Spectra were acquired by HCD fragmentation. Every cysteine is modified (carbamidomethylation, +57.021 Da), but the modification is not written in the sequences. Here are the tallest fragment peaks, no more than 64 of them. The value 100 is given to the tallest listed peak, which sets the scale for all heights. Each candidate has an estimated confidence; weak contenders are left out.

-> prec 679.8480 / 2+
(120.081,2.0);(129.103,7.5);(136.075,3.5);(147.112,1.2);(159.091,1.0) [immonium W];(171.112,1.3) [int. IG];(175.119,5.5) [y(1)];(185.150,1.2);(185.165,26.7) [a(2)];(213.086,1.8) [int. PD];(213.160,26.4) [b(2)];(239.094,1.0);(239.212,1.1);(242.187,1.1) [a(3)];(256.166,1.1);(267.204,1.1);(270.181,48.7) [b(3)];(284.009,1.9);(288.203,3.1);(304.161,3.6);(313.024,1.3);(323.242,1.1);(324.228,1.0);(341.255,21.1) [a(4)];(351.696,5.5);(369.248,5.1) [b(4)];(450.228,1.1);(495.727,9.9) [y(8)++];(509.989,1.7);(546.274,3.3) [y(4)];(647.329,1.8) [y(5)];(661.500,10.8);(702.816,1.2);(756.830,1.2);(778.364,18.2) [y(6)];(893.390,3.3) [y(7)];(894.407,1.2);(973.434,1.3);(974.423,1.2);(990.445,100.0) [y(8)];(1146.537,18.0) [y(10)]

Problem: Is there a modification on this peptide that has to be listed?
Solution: None.

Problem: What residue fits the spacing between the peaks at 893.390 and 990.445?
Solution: The gap amounts to 97.055; the matching residue is proline (P) at residue mass 97.053.

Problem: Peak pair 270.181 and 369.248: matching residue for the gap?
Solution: The residue matching the gap of 99.067 is valine (V), residue mass 99.068.

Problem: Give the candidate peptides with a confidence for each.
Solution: VIGVPDMTWGQR
Reliability: almost certain, 99%

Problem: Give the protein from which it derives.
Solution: Malonate--CoA ligase ACSF3, mitochondrial (ACSF3, Q4G176), residues 504 to 515.

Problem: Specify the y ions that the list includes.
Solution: y1, y4, y5, y6, y7, y8 and y10.

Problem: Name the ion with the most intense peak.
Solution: The peak at m/z 990.445 belongs to y(8), i.e. the last 8 residues (PDMTWGQR), charge 1+.

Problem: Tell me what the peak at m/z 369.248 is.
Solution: Assignment for m/z 369.248: b(4), i.e. the first 4 residues (VIGV), charge 1+.